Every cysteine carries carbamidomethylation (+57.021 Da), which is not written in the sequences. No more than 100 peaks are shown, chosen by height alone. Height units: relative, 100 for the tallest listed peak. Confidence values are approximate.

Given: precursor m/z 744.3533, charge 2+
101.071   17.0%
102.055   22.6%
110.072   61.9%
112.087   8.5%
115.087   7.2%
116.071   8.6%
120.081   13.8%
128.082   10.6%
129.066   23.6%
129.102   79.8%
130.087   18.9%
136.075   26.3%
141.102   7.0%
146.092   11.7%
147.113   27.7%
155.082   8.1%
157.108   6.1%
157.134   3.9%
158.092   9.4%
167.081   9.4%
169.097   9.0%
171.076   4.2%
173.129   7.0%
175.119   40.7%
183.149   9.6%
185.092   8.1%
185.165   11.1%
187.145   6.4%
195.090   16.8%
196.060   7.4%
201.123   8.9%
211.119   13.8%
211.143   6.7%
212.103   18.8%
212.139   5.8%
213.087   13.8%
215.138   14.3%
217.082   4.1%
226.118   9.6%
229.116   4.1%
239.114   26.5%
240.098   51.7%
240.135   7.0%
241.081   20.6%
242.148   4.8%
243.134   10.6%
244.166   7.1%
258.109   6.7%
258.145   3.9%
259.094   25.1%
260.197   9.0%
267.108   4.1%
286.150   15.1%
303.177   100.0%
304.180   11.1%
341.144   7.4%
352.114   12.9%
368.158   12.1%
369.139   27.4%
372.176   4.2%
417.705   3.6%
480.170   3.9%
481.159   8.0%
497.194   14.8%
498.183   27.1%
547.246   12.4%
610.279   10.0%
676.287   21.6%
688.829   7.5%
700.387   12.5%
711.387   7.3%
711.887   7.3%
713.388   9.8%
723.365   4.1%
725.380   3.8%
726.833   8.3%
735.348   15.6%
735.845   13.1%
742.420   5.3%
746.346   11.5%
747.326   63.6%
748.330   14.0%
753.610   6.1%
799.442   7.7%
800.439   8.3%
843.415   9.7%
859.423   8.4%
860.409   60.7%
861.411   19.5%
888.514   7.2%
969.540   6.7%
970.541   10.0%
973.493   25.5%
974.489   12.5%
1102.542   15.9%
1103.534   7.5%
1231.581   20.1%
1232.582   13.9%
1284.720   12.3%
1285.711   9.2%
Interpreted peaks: 303.18 is y2+, 747.33 is y6+, 860.41 is y7+, 240.10 is b2-NH3+, 175.12 is y1+, 369.14 is b3-NH3+, 498.18 is b4-NH3+, 239.11 is b2-H2O+, 973.49 is y8+, 259.09 is EE internal, 102.06 is Imm-E, 676.29 is y5+, 241.08 is EE-H2O internal, 1231.58 is y10+, 861.41 is y7+ iso1, 101.07 is a1+, 1102.54 is y9+, 735.35 is prec-H2O++, 286.15 is y2-NH3+, 497.19 is b4-H2O+, 215.14 is EL-CO internal, 748.33 is y6+ iso1, 1232.58 is y10+ iso1, 735.85 is prec-H2O++ iso1, 974.49 is y8+ iso1, 547.25 is y4+, 368.16 is b3-H2O+, 304.18 is y2+ iso1, 243.13 is EL internal, 610.28 is b5-H2O+, 158.09 is y1-NH3+, 112.09 is Imm-R-NH3, 258.11 is QE internal, 157.11 is y1-H2O+, 372.18 is EEL internal, 723.37 is b6-H2O+
Peptide: QQEELLAEEN[Deamidated]QR (confidence 0.99)
Modifications: deamidation on N10
Chemical formula: C60H98N18O26
Theoretical neutral mass: 1486.6900 Da
Mass error: +1.4 ppm
Cleavages seen: 9 of 11
Taxon: Homo sapiens
Measured neutral mass: 1486.692 Da
Residues whose order the peaks leave open: E9-N10

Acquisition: The sample originates from Homo sapiens. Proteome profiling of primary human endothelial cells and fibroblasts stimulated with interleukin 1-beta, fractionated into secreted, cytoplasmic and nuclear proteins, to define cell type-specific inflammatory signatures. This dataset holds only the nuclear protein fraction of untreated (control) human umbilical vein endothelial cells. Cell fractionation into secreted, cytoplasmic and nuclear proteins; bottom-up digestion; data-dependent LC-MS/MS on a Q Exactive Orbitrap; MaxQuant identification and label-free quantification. The sample: strain: primary human umbilical vein endothelial cells (HUVEC); material: cells; extract: nuclear protein fraction; treatment: untreated control; method: Q Exactive, data-dependent label-free. Cleavage enzyme: trypsin. The fragments were produced by HCD.